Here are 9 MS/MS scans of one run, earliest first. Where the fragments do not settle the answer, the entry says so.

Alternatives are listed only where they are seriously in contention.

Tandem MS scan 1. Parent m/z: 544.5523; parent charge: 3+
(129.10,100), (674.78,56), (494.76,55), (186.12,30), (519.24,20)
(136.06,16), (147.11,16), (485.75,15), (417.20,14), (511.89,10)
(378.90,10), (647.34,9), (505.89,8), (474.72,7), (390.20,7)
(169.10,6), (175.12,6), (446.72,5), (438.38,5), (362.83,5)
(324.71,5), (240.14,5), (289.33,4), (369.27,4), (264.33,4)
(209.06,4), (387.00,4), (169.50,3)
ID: GKS(ph)DSEDGEKENEK
ID confidence: 0.55
Next best: GKSDS(ph)EDGEKENEK, 0.45
Peaks accounted for for the leading candidate:
(129.10,100) (y1-H2O), (674.78,56) (y12-H3PO4²⁺), (494.76,55) (?), (186.12,30) (b2), (519.24,20) (y4)
(136.06,16) (?), (147.11,16) (y1), (485.75,15) (?), (417.20,14) (y7²⁺), (511.89,10) (prec-H3PO4³⁺)
(378.90,10) (?), (647.34,9) (y5), (505.89,8) (?), (474.72,7) (y8²⁺), (390.20,7) (y3)
(169.10,6) (b2-NH3), (175.12,6) (?), (446.72,5) (?), (438.38,5) (?), (362.83,5) (?)
(324.71,5) (?), (240.14,5) (?), (289.33,4) (?), (369.27,4) (?), (264.33,4) (?)
(209.06,4) (?), (387.00,4) (?), (169.50,3) (?)

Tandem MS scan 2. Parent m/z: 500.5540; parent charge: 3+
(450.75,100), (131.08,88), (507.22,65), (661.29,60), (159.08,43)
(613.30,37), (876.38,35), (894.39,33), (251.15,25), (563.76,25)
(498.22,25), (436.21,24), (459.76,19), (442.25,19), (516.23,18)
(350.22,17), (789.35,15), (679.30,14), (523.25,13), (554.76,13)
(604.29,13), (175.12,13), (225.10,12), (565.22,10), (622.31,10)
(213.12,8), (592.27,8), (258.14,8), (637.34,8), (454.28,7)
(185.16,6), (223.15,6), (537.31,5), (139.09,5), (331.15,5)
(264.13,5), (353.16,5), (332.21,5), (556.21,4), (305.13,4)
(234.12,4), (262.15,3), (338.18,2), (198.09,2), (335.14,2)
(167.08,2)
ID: SAVLHSQSS(ph)SSSSR
ID confidence: 0.70
Next best: SAVLHSQS(ph)SSSSSR, 0.25
Peaks accounted for for the leading candidate:
(450.75,100) (?), (131.08,88) (a2), (507.22,65) (?), (661.29,60) (?), (159.08,43) (b2)
(613.30,37) (?), (876.38,35) (?), (894.39,33) (y9-H3PO4), (251.15,25) (?), (563.76,25) (?)
(498.22,25) (?), (436.21,24) (y4), (459.76,19) (?), (442.25,19) (?), (516.23,18) (y10-H3PO4²⁺)
(350.22,17) (internal-VLH), (789.35,15) (?), (679.30,14) (y7-H3PO4), (523.25,13) (y5), (554.76,13) (?)
(604.29,13) (?), (175.12,13) (y1), (225.10,12) (?), (565.22,10) (y10²⁺), (622.31,10) (y12-H3PO4²⁺)
(213.12,8) (?), (592.27,8) (y6-H3PO4), (258.14,8) (b3), (637.34,8) (?), (454.28,7) (?)
(185.16,6) (?), (223.15,6) (?), (537.31,5) (?), (139.09,5) (?), (331.15,5) (?)
(264.13,5) (?), (353.16,5) (internal-HSQ), (332.21,5) (?), (556.21,4) (y10-H2O²⁺), (305.13,4) (?)
(234.12,4) (?), (262.15,3) (y2), (338.18,2) (internal-LHS), (198.09,2) (?), (335.14,2) (internal-HSQ-H2O)
(167.08,2) (?)

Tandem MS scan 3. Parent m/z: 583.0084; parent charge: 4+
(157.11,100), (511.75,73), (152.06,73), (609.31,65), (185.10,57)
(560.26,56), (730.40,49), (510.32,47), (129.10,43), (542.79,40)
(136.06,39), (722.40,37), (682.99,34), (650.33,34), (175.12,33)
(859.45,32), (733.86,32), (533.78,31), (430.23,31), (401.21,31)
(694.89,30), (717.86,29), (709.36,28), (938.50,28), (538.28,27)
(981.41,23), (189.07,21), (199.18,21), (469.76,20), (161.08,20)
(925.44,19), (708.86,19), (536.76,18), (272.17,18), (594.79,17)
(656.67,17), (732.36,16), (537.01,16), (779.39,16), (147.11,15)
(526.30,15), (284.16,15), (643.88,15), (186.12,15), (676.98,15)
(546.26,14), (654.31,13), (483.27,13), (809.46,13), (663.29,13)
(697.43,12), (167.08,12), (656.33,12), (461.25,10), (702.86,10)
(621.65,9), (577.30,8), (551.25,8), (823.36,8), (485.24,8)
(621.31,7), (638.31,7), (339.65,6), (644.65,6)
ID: S(ph)PSGLRSPSES(ph)PQHIAHPER
ID confidence: 0.85
Next best: SPSGLRS(ph)PSES(ph)PQHIAHPER, 0.05
Calculated mass: 2328.0049 Da | Precursor error: -0.2 ppm | Backbone bonds with an ion: 8 of 19 | Order not fixed by the main ion series: S1-R6, S7-S11, P12-Q13, P18-E19
Peaks accounted for for the leading candidate:
(157.11,100) (?), (511.75,73) (?), (152.06,73) (?), (609.31,65) (y5), (185.10,57) (?)
(560.26,56) (?), (730.40,49) (?), (510.32,47) (?), (129.10,43) (?), (542.79,40) (y9²⁺)
(136.06,39) (?), (722.40,37) (y6), (682.99,34) (?), (650.33,34) (?), (175.12,33) (y1)
(859.45,32) (y7), (733.86,32) (y13-H3PO4²⁺), (533.78,31) (y9-H2O²⁺), (430.23,31) (y7²⁺), (401.21,31) (y3)
(694.89,30) (?), (717.86,29) (?), (709.36,28) (?), (938.50,28) (?), (538.28,27) (y4)
(981.41,23) (?), (189.07,21) (?), (199.18,21) (?), (469.76,20) (?), (161.08,20) (?)
(925.44,19) (?), (708.86,19) (?), (536.76,18) (?), (272.17,18) (?), (594.79,17) (?)
(656.67,17) (?), (732.36,16) (?), (537.01,16) (?), (779.39,16) (?), (147.11,15) (?)
(526.30,15) (?), (284.16,15) (?), (643.88,15) (?), (186.12,15) (?), (676.98,15) (?)
(546.26,14) (?), (654.31,13) (?), (483.27,13) (?), (809.46,13) (?), (663.29,13) (?)
(697.43,12) (?), (167.08,12) (b2-H3PO4), (656.33,12) (?), (461.25,10) (?), (702.86,10) (?)
(621.65,9) (?), (577.30,8) (y10-H3PO4²⁺), (551.25,8) (?), (823.36,8) (?), (485.24,8) (?)
(621.31,7) (?), (638.31,7) (?), (339.65,6) (b6²⁺), (644.65,6) (?)

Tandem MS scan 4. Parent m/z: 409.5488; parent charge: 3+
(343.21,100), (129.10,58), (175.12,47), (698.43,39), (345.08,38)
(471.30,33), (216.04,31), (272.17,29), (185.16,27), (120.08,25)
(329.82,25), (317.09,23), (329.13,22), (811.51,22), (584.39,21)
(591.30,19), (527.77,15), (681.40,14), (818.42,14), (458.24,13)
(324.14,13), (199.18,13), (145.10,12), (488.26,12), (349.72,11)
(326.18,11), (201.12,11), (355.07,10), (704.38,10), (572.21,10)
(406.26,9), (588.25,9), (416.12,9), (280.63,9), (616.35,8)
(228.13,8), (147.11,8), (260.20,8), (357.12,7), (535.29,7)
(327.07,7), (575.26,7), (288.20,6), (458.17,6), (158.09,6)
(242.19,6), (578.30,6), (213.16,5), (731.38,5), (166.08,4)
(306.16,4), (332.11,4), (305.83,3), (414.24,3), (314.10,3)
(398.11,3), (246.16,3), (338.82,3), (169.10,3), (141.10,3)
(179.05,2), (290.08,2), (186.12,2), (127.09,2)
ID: ATY(ph)INLKPAR
ID confidence: 0.98
Calculated mass: 1225.6220 Da | Precursor error: +2.1 ppm | Backbone bonds with an ion: 9 of 9 | Order not fixed by the main ion series: none
Peaks accounted for:
(343.21,100) (y3), (129.10,58) (?), (175.12,47) (y1), (698.43,39) (y6), (345.08,38) (?)
(471.30,33) (y4), (216.04,31) (imm(Y(ph))), (272.17,29) (?), (185.16,27) (?), (120.08,25) (?)
(329.82,25) (?), (317.09,23) (?), (329.13,22) (?), (811.51,22) (y7), (584.39,21) (y5)
(591.30,19) (?), (527.77,15) (y8²⁺), (681.40,14) (y6-NH3), (818.42,14) (?), (458.24,13) (?)
(324.14,13) (?), (199.18,13) (?), (145.10,12) (a2), (488.26,12) (?), (349.72,11) (y6²⁺)
(326.18,11) (y3-NH3), (201.12,11) (?), (355.07,10) (?), (704.38,10) (?), (572.21,10) (internal-TY(ph)IN)
(406.26,9) (y7²⁺), (588.25,9) (?), (416.12,9) (b3), (280.63,9) (?), (616.35,8) (?)
(228.13,8) (?), (147.11,8) (?), (260.20,8) (?), (357.12,7) (?), (535.29,7) (?)
(327.07,7) (?), (575.26,7) (?), (288.20,6) (?), (458.17,6) (?), (158.09,6) (y1-NH3)
(242.19,6) (?), (578.30,6) (y9²⁺), (213.16,5) (?), (731.38,5) (?), (166.08,4) (?)
(306.16,4) (?), (332.11,4) (?), (305.83,3) (?), (414.24,3) (?), (314.10,3) (?)
(398.11,3) (b3-H2O), (246.16,3) (y2), (338.82,3) (?), (169.10,3) (?), (141.10,3) (?)
(179.05,2) (?), (290.08,2) (?), (186.12,2) (?), (127.09,2) (?)

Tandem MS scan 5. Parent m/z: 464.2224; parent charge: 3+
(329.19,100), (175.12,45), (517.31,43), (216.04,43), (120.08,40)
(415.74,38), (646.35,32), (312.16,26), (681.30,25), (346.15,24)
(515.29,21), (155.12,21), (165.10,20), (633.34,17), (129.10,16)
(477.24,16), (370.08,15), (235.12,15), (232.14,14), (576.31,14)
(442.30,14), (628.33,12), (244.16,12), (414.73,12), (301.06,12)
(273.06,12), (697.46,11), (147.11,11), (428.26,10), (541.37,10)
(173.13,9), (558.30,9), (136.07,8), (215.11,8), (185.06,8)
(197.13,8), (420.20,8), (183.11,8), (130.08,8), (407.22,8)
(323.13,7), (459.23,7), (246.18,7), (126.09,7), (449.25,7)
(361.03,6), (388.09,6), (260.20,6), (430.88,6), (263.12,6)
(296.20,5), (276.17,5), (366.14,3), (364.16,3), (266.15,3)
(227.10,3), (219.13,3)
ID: HPEIVGY(ph)SVPGR
ID confidence: 0.99
Calculated mass: 1389.6442 Da | Precursor error: +0.8 ppm | Backbone bonds with an ion: 10 of 11 | Order not fixed by the main ion series: H1-P2
Peaks accounted for:
(329.19,100) (y3), (175.12,45) (y1), (517.31,43) (?), (216.04,43) (imm(Y(ph))), (120.08,40) (?)
(415.74,38) (?), (646.35,32) (?), (312.16,26) (?), (681.30,25) (?), (346.15,24) (b3-H2O)
(515.29,21) (y5), (155.12,21) (?), (165.10,20) (y3²⁺), (633.34,17) (b6), (129.10,16) (?)
(477.24,16) (b4), (370.08,15) (internal-GY(ph)S-H2O), (235.12,15) (b2), (232.14,14) (y2), (576.31,14) (b5)
(442.30,14) (?), (628.33,12) (?), (244.16,12) (?), (414.73,12) (?), (301.06,12) (?)
(273.06,12) (?), (697.46,11) (?), (147.11,11) (?), (428.26,10) (y4), (541.37,10) (?)
(173.13,9) (?), (558.30,9) (b5-H2O), (136.07,8) (imm(Y)), (215.11,8) (y2-NH3), (185.06,8) (?)
(197.13,8) (?), (420.20,8) (?), (183.11,8) (?), (130.08,8) (?), (407.22,8) (?)
(323.13,7) (?), (459.23,7) (b4-H2O), (246.18,7) (?), (126.09,7) (?), (449.25,7) (a4)
(361.03,6) (?), (388.09,6) (internal-GY(ph)S), (260.20,6) (?), (430.88,6) (?), (263.12,6) (?)
(296.20,5) (?), (276.17,5) (?), (366.14,3) (?), (364.16,3) (b3), (266.15,3) (?)
(227.10,3) (?), (219.13,3) (?)

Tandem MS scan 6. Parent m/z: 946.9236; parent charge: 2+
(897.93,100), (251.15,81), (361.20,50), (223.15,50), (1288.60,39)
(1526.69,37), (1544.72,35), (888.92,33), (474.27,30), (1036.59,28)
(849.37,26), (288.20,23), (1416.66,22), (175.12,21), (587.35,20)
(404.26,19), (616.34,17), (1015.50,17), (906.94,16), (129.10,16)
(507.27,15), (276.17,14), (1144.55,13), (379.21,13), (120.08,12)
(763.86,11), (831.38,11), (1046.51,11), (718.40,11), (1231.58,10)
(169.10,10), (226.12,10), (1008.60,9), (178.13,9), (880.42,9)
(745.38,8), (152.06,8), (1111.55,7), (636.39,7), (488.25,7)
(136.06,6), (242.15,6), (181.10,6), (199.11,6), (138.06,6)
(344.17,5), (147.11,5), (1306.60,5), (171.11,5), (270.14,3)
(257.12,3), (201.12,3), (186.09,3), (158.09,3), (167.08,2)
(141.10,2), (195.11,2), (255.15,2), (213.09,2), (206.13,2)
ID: HLQQGSES(ph)PMMIGELR
ID confidence: 0.98
Calculated mass: 1891.8322 Da | Precursor error: +0.3 ppm | Backbone bonds with an ion: 8 of 15 | Order not fixed by the main ion series: H1-L2, G5-M10, G13-E14
Peaks accounted for:
(897.93,100) (prec-H3PO4²⁺), (251.15,81) (b2), (361.20,50) (b3-H2O), (223.15,50) (a2), (1288.60,39) (y12-H3PO4)
(1526.69,37) (?), (1544.72,35) (y14-H3PO4), (888.92,33) (?), (474.27,30) (y4), (1036.59,28) (?)
(849.37,26) (?), (288.20,23) (y2), (1416.66,22) (y13-H3PO4), (175.12,21) (y1), (587.35,20) (y5)
(404.26,19) (?), (616.34,17) (?), (1015.50,17) (y9-H3PO4), (906.94,16) (?), (129.10,16) (?)
(507.27,15) (b4), (276.17,14) (?), (1144.55,13) (y10-H3PO4), (379.21,13) (b3), (120.08,12) (?)
(763.86,11) (?), (831.38,11) (?), (1046.51,11) (?), (718.40,11) (y6), (1231.58,10) (y11-H3PO4)
(169.10,10) (?), (226.12,10) (?), (1008.60,9) (?), (178.13,9) (?), (880.42,9) (?)
(745.38,8) (?), (152.06,8) (?), (1111.55,7) (?), (636.39,7) (?), (488.25,7) (?)
(136.06,6) (?), (242.15,6) (internal-LQ), (181.10,6) (?), (199.11,6) (?), (138.06,6) (?)
(344.17,5) (?), (147.11,5) (?), (1306.60,5) (?), (171.11,5) (internal-IG), (270.14,3) (?)
(257.12,3) (internal-QQ), (201.12,3) (?), (186.09,3) (internal-QG), (158.09,3) (y1-NH3), (167.08,2) (?)
(141.10,2) (?), (195.11,2) (?), (255.15,2) (?), (213.09,2) (?), (206.13,2) (?)

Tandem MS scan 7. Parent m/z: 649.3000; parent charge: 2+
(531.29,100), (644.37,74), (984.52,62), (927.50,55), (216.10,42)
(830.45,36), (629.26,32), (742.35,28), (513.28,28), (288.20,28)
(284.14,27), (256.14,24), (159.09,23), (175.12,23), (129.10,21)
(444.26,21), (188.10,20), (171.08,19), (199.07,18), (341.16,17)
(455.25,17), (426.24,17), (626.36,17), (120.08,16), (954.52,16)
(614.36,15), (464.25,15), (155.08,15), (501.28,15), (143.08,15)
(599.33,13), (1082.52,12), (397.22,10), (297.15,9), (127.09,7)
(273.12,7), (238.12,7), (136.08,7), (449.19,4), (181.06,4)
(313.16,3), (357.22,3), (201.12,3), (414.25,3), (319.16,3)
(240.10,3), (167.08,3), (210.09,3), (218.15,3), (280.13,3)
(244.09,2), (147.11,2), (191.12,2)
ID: NTGPWLSSS(ph)LR
ID confidence: 0.85
Next best: NTGPWLSS(ph)SLR, 0.15
Calculated mass: 1296.5864 Da | Precursor error: -0.7 ppm | Backbone bonds with an ion: 6 of 10 | Order not fixed by the main ion series: N1-T2, P4-W5, S7-S9
Peaks accounted for for the leading candidate:
(531.29,100) (y5-H3PO4), (644.37,74) (y6-H3PO4), (984.52,62) (y9-H3PO4), (927.50,55) (y8-H3PO4), (216.10,42) (b2)
(830.45,36) (y7-H3PO4), (629.26,32) (y5), (742.35,28) (y6), (513.28,28) (?), (288.20,28) (y2)
(284.14,27) (internal-PW), (256.14,24) (internal-PW-CO), (159.09,23) (imm(W)), (175.12,23) (y1), (129.10,21) (?)
(444.26,21) (y4-H3PO4), (188.10,20) (a2), (171.08,19) (?), (199.07,18) (b2-NH3), (341.16,17) (internal-GPW)
(455.25,17) (?), (426.24,17) (?), (626.36,17) (?), (120.08,16) (?), (954.52,16) (?)
(614.36,15) (?), (464.25,15) (y8-H3PO4²⁺), (155.08,15) (internal-GP), (501.28,15) (?), (143.08,15) (?)
(599.33,13) (?), (1082.52,12) (?), (397.22,10) (internal-PWL), (297.15,9) (?), (127.09,7) (internal-GP-CO)
(273.12,7) (b3), (238.12,7) (?), (136.08,7) (?), (449.19,4) (?), (181.06,4) (?)
(313.16,3) (?), (357.22,3) (y3-H3PO4), (201.12,3) (internal-LS), (414.25,3) (?), (319.16,3) (?)
(240.10,3) (?), (167.08,3) (?), (210.09,3) (?), (218.15,3) (?), (280.13,3) (?)
(244.09,2) (?), (147.11,2) (?), (191.12,2) (?)

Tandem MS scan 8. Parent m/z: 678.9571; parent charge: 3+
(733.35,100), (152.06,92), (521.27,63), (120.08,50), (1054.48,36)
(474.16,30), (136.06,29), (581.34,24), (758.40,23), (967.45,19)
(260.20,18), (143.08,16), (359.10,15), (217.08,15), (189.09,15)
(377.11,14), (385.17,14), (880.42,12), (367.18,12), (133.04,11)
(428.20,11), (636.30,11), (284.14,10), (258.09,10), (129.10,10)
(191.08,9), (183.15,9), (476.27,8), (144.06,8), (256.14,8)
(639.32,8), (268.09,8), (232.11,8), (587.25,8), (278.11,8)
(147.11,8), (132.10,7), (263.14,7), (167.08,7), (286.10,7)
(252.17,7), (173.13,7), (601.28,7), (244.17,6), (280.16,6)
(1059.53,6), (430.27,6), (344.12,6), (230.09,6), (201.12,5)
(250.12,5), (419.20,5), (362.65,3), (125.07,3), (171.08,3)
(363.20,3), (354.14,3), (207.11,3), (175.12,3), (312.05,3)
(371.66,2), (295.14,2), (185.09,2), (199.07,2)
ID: DTC(cam)VQS(ph)PISSFPC(cam)TDLK
ID confidence: 0.99
Calculated mass: 2033.8475 Da | Precursor error: +0.9 ppm | Backbone bonds with an ion: 10 of 16 | Order not fixed by the main ion series: D1-T2, V4-I8, T14-D15
Peaks accounted for:
(733.35,100) (y6), (152.06,92) (?), (521.27,63) (?), (120.08,50) (imm(F)), (1054.48,36) (y9)
(474.16,30) (internal-PC(cam)TD), (136.06,29) (?), (581.34,24) (?), (758.40,23) (?), (967.45,19) (y8)
(260.20,18) (y2), (143.08,16) (?), (359.10,15) (b3-H2O), (217.08,15) (b2), (189.09,15) (a2)
(377.11,14) (b3), (385.17,14) (?), (880.42,12) (y7), (367.18,12) (y6²⁺), (133.04,11) (imm(C(cam)))
(428.20,11) (?), (636.30,11) (y5), (284.14,10) (?), (258.09,10) (?), (129.10,10) (y1-H2O)
(191.08,9) (?), (183.15,9) (?), (476.27,8) (y4), (144.06,8) (?), (256.14,8) (?)
(639.32,8) (?), (268.09,8) (?), (232.11,8) (?), (587.25,8) (internal-PC(cam)TDL), (278.11,8) (?)
(147.11,8) (y1), (132.10,7) (?), (263.14,7) (?), (167.08,7) (?), (286.10,7) (?)
(252.17,7) (?), (173.13,7) (?), (601.28,7) (?), (244.17,6) (?), (280.16,6) (?)
(1059.53,6) (?), (430.27,6) (?), (344.12,6) (?), (230.09,6) (?), (201.12,5) (?)
(250.12,5) (?), (419.20,5) (?), (362.65,3) (?), (125.07,3) (?), (171.08,3) (?)
(363.20,3) (?), (354.14,3) (?), (207.11,3) (?), (175.12,3) (?), (312.05,3) (?)
(371.66,2) (?), (295.14,2) (?), (185.09,2) (?), (199.07,2) (b2-H2O)

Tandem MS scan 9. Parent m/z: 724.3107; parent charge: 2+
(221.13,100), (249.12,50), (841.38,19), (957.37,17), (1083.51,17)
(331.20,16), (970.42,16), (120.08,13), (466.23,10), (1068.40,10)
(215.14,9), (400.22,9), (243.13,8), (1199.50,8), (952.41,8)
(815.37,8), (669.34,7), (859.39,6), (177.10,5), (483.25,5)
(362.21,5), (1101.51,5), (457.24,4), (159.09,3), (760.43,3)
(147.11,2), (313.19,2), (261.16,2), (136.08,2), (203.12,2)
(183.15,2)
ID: TFLEGDWTS(ph)PSK
ID confidence: 0.95
Calculated mass: 1446.6068 Da | Precursor error: +0.0 ppm | Backbone bonds with an ion: 5 of 11 | Order not fixed by the main ion series: T1-F2, G5-S9, P10-S11
Peaks accounted for:
(221.13,100) (a2), (249.12,50) (b2), (841.38,19) (?), (957.37,17) (y8), (1083.51,17) (?)
(331.20,16) (y3), (970.42,16) (?), (120.08,13) (imm(F)), (466.23,10) (?), (1068.40,10) (y9-H2O)
(215.14,9) (internal-LE-CO), (400.22,9) (y4-H3PO4), (243.13,8) (internal-LE), (1199.50,8) (y10), (952.41,8) (?)
(815.37,8) (?), (669.34,7) (?), (859.39,6) (y8-H3PO4), (177.10,5) (?), (483.25,5) (?)
(362.21,5) (b3), (1101.51,5) (y10-H3PO4), (457.24,4) (?), (159.09,3) (imm(W)), (760.43,3) (?)
(147.11,2) (y1), (313.19,2) (y3-H2O), (261.16,2) (internal-FL), (136.08,2) (?), (203.12,2) (?)
(183.15,2) (?)

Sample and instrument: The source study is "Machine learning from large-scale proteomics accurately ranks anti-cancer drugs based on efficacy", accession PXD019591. Organism of origin: Homo sapiens. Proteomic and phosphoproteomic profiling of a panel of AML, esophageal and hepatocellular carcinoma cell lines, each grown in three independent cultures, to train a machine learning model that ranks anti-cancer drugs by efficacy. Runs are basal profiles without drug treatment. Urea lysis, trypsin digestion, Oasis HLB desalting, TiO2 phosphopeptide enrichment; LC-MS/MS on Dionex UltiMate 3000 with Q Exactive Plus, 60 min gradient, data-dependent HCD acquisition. Recorded for this sample: material: cancer cell line. The digestion used trypsin. Mass spectrometer: Q Exactive Plus.